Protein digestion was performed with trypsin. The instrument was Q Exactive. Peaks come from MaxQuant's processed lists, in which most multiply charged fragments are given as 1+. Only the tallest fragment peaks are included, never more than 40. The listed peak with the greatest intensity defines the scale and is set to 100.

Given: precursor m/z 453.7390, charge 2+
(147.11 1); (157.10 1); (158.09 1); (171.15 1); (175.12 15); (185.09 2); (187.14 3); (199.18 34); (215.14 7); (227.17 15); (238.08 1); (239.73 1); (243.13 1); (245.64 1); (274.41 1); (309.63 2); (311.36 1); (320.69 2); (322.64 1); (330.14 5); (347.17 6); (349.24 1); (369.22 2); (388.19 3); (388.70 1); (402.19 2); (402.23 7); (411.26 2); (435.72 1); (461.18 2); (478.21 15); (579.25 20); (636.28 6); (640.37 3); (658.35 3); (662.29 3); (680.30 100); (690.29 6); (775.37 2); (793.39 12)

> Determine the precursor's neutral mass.
905.463 Da; that is (m/z − 1.00728) times 2.

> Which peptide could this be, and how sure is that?
LLTTMGDR [very strong, 99%]

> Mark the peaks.
mz,ion
680.30,y6
199.18,a2
579.25,y5
175.12,y1
227.17,b2
478.21,y4
793.39,y7
215.14,internal LT
347.17,y3
330.14,y3-NH3
662.29,y6-H2O
388.19,y7-H2O²⁺
187.14,internal LT-CO
461.18,y4-NH3
775.37,y7-H2O
411.26,b4-H2O
158.09,y1-NH3

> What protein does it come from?
Myosin regulatory light polypeptide 9 (MYL9, P24844), residues 126 to 133; number of other genes with the same peptide: 2.